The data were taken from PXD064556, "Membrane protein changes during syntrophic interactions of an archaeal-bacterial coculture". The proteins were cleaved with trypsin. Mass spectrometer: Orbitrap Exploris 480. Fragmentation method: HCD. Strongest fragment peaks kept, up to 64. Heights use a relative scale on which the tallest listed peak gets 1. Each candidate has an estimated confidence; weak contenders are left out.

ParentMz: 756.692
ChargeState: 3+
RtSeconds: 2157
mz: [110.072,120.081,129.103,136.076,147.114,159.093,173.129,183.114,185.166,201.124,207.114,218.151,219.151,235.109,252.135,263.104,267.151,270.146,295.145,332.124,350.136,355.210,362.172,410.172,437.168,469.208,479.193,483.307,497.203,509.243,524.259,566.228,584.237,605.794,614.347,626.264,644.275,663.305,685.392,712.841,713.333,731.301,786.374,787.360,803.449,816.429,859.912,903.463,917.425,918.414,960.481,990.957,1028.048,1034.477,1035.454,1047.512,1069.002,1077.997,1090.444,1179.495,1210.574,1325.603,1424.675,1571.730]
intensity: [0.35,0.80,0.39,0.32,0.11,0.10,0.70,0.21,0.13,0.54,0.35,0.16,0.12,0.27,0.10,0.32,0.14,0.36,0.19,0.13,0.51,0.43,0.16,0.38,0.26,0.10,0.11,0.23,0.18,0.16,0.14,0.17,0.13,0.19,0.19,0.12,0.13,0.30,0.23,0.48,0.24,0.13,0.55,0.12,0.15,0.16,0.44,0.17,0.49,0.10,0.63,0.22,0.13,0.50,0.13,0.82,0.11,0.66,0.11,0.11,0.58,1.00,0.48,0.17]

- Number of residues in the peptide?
  20 amino acid residues.

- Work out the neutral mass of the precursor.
  2267.054 Da; that is (m/z − 1.00728) times 3.

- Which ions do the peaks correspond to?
  1325.60 = y12+; 1047.51 = y10+; 120.08 = imm. F; 173.13 = a2+; 1078.00 = y19++; 960.48 = y9+; 1210.57 = y11+; 786.37 = y14++; 201.12 = b2+; 350.14 = int. SFD; 1034.48 = y18++; 917.43 = y16++; 1424.68 = y13+; 712.84 = y13++; 859.91 = y15++; 355.21 = y3+; 129.10 = y1-H2O+; 410.17 = int. FDF; 270.15 = b3-H2O+; 207.11 = int. SF-CO; 110.07 = imm. H; 136.08 = imm. Y; 263.10 = int. FD; 663.31 = y12++; 235.11 = int. SF; 437.17 = int. SSFD; 685.39 = y6+; 483.31 = y4+; 990.96 = y17++; 183.11 = b2-H2O+; 605.79 = y11++; 295.15 = int. FF; 614.35 = y5+; 497.20 = int. SFDF; 1571.73 = y14+; 903.46 = y8+; 509.24 = int. DFFV; 218.15 = y2+; 362.17 = int. FVD; 816.43 = y7+; 267.15 = int. FF-CO; 524.26 = y10++; 332.12 = int. SFD-H2O; 147.11 = y1+

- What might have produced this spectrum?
  ISSFDFFVDYSGSMAMKHAK
Conf.: almost certain

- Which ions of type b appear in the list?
  b2.

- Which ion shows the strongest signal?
  m/z 1325.603 is assigned as y12+, that is, the last 12 residues (DYSGSMAMKHAK), charge 1+.